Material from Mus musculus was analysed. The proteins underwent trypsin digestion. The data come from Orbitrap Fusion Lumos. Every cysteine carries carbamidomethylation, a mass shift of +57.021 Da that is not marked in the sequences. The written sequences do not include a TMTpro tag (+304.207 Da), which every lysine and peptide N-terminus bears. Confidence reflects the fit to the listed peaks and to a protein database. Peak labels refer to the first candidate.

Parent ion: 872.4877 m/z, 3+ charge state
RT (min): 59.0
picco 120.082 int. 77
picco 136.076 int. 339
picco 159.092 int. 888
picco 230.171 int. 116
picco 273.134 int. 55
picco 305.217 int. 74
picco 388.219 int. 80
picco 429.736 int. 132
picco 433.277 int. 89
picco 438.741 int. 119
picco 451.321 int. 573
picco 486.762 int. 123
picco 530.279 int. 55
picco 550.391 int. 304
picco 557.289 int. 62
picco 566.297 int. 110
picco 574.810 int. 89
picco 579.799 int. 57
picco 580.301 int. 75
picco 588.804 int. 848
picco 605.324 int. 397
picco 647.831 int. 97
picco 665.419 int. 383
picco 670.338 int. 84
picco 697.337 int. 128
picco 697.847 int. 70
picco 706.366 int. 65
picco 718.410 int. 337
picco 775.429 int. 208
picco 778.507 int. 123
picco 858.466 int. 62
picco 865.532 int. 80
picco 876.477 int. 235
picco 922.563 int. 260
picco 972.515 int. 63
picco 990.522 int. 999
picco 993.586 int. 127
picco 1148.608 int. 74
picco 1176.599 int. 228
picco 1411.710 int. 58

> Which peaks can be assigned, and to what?
y1 +K = 451.321; y2 +V = 550.391; y3 +D = 665.419; y4 +L = 778.507; y5 +S = 865.532; y6 +G = 922.563; y7 +A = 993.586; b1 +Q = 433.277; b3 +GD = 605.324; b4 +I = 718.410; b5 +G = 775.429; b6 +T = 876.477; b7 +N = 990.522; b8 +W = 1176.599; b6-H2O = 858.466; b7-H2O = 972.515; a8 = 1148.608; Y immonium = 136.076; W immonium = 159.092; whole tag = 305.217

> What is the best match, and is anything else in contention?
QGDIGTNWYAVLAGSLDVK
Estimated probability: 0.99